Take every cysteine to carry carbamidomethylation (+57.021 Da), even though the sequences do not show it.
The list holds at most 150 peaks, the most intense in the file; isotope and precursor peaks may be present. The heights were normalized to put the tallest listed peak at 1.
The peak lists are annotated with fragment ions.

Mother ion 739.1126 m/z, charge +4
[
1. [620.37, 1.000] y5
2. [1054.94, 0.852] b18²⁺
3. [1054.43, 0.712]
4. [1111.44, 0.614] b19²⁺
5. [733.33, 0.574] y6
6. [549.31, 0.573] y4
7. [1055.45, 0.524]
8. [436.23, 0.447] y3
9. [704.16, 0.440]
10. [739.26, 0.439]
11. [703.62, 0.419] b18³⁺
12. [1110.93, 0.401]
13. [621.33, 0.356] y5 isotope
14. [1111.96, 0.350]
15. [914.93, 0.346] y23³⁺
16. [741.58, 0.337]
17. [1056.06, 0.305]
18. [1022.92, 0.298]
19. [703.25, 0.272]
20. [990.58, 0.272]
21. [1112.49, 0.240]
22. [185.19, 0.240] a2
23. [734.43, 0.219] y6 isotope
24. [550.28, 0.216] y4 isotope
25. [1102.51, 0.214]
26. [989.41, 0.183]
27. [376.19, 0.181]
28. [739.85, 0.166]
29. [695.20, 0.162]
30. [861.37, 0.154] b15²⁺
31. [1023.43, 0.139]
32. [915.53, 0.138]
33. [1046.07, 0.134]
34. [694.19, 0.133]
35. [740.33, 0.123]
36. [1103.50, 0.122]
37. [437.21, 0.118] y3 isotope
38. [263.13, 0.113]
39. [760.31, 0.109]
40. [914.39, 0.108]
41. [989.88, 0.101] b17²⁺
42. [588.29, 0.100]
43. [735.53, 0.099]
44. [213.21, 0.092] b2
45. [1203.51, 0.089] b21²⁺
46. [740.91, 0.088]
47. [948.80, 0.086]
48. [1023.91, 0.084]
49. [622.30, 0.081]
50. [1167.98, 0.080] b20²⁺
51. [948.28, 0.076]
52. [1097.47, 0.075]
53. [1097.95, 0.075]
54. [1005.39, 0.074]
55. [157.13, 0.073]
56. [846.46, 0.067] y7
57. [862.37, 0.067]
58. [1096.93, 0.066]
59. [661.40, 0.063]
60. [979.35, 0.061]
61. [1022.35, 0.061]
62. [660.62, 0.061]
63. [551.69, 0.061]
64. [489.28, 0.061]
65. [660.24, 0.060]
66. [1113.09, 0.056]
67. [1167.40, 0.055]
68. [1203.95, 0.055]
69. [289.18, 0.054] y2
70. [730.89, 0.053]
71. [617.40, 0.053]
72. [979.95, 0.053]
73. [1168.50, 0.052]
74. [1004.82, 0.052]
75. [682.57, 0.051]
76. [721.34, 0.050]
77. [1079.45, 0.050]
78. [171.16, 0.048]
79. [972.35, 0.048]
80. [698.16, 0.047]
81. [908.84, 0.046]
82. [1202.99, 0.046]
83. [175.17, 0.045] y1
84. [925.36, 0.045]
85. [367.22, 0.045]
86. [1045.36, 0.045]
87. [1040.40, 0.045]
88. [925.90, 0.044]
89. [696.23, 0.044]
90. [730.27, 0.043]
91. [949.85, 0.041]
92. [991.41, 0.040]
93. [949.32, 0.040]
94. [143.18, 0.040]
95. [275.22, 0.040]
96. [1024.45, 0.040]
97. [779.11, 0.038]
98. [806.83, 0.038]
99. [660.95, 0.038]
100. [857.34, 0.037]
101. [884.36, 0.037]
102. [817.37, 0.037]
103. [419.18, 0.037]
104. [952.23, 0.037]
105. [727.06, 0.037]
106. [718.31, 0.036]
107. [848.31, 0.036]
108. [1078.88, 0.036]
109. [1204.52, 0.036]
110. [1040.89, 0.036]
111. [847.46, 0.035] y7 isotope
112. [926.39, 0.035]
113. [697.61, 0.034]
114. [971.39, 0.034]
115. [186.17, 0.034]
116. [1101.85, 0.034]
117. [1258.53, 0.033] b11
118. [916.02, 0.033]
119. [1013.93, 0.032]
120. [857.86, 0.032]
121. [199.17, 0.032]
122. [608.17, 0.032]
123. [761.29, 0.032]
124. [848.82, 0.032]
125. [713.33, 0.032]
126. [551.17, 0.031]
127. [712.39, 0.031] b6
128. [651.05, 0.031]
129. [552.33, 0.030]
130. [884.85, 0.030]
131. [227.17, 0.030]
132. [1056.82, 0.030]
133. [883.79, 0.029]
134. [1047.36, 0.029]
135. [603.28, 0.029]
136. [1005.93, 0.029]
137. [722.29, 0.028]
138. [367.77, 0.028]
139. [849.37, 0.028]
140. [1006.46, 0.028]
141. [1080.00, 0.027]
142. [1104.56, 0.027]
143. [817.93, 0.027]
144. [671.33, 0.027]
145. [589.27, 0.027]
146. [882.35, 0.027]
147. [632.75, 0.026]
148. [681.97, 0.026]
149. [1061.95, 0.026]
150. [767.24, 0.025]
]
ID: VIAQYHAVM[+15.9949]NDHHTSEEELLAIFNR, 0.99
Mods: oxidation on M9
Chemical formula: C129H197N37O41S
Theoretical neutral mass: 2952.4188 Da
Precursor error: +0.8 ppm
Intensity explained: 38%
Species: Mus musculus

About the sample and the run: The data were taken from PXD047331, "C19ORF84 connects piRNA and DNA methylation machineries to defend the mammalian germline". Organism: Mus musculus. Enzyme: trypsin. The instrument in this experiment was Orbitrap Fusion Lumos; ions were fragmented by HCD. MS2 resolution: low (0.5 m/z tolerance).